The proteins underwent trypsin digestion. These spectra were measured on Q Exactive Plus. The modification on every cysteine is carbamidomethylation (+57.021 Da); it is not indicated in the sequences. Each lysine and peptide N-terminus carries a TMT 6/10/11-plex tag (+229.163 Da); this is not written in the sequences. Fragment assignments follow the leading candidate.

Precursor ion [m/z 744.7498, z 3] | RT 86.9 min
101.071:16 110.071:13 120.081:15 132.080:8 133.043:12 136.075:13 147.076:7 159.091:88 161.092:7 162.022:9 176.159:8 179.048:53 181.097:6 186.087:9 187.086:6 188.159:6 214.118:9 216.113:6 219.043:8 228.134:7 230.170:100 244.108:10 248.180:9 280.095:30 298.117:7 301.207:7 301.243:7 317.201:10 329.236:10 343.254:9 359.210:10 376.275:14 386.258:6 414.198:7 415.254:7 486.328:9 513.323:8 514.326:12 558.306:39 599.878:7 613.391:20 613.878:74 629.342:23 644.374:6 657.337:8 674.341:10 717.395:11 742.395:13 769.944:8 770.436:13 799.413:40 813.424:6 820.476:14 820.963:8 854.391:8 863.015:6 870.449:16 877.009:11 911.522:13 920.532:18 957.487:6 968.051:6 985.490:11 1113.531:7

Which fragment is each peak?
whole tag = 230.170, b8++ = 613.878, y1 = 179.048, y2 = 280.095, a5 = 629.342, b14++ = 920.532, imm Q = 101.071, b12++ = 820.476, b6 = 770.436, b14-H2O++ = 911.522, imm C(cam) = 133.043, b13++ = 877.009, b1 = 359.210, b5 = 657.337, b11++ = 769.944, internal PSQT = 414.198, internal TLSL = 415.254, b15-H2O++ = 968.051

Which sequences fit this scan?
{"ESGPGLVKPSQTLSLTC": "99%"}

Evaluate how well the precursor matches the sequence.
The expected m/z is 744.7485, making the error +1.7 ppm.

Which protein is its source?
Ig mu chain C region (IGHM, A0A3Q2H908), residues 25 to 41 (shared; other genes: 5).